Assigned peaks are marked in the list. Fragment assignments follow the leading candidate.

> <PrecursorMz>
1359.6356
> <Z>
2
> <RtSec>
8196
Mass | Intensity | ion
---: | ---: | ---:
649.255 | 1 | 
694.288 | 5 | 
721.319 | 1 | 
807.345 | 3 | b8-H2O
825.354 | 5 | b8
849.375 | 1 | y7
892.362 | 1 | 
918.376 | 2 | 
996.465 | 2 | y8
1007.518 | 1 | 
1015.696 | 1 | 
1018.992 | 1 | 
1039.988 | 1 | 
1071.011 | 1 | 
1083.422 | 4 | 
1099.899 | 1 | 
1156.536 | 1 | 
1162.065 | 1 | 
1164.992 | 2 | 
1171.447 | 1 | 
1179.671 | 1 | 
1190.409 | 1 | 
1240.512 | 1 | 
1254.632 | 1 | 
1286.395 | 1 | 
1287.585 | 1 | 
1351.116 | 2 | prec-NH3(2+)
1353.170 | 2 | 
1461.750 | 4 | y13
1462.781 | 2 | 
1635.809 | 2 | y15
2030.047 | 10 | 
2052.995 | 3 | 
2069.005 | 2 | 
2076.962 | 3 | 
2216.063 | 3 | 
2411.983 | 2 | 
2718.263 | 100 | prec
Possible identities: {"SSSFSDTLEESSPIAAIFDTEN(deam)LEK": "50%", "anything else": "50%"}
Observed mass: 2717.257 Da

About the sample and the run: Taxon: Homo sapiens. The digesting enzyme was trypsin. Source instrument: timsTOF Pro 2.